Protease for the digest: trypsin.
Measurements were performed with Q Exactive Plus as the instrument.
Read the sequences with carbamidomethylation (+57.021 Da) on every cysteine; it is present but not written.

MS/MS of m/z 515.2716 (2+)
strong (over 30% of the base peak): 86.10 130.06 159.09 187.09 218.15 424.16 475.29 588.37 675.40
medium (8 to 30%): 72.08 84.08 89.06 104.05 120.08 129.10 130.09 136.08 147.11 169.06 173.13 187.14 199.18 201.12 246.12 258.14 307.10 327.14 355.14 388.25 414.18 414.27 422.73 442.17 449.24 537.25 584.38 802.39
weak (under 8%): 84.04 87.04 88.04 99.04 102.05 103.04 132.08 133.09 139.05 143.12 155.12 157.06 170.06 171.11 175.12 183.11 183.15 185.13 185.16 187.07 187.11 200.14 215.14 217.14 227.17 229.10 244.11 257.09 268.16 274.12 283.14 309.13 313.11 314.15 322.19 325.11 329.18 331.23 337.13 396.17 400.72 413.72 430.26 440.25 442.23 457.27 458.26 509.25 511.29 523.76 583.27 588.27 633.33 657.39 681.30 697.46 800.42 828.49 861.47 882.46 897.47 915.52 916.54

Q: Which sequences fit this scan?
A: [Gln->pyro-Glu]-QGWSLSGLAK [firm, 99%]

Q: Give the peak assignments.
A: y1 147.11, y2 218.15, y3 331.23, y4 388.25, y5 475.29, y6 588.37, y7 675.40, b2 169.06, b3 355.14, b4 442.17, y1-H2O 129.10, y1-NH3 130.09, y2-H2O 200.14, y2-NH3 201.12, y5-H2O 457.27, y5-NH3 458.26, y7-H2O 657.39, y8-NH3(2+) 422.73, b3-H2O 337.13, b4-H2O 424.16, b5-H2O 537.25, b7-H2O 681.30, a1 84.04, a3 327.14, int(GL-CO) 143.12, int(GL) 171.11, int(LA) 185.13, int(GW) 244.11, int(WS-CO) 246.12, int(LSG) 258.14, int(WS) 274.12, int(SGLA) 329.18, imm(K-NH3) 84.08, imm(L/I) 86.10, imm(W) 159.09

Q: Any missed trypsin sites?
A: None.